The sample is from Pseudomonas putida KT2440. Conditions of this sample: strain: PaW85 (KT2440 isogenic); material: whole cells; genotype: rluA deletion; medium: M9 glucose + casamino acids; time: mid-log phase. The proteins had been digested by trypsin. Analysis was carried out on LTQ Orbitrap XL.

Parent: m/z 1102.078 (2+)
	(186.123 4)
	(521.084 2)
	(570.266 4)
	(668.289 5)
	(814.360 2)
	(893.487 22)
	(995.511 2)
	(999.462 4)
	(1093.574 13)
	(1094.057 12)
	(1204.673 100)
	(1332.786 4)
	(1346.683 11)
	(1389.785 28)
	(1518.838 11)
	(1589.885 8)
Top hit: NVGDDLAEGKPTLPLIYTMR, 90%
Calculated mass: 2202.1355 Da
Explained intensity: 89%
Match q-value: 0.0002
Source protein: Octaprenyl diphosphate synthase (ispB, Q88Q11)
Residues: 226-245
Fragment assignments: 186.12: a2+, 570.27: y4+, 668.29: b7-NH3+, 814.36: b8+, 893.49: y7+, 995.51: y18++, 999.46: b10+, 1093.57: p-NH3++, 1204.67: y10+, 1332.79: y11+, 1389.79: y12+, 1518.84: y13+, 1589.89: y14+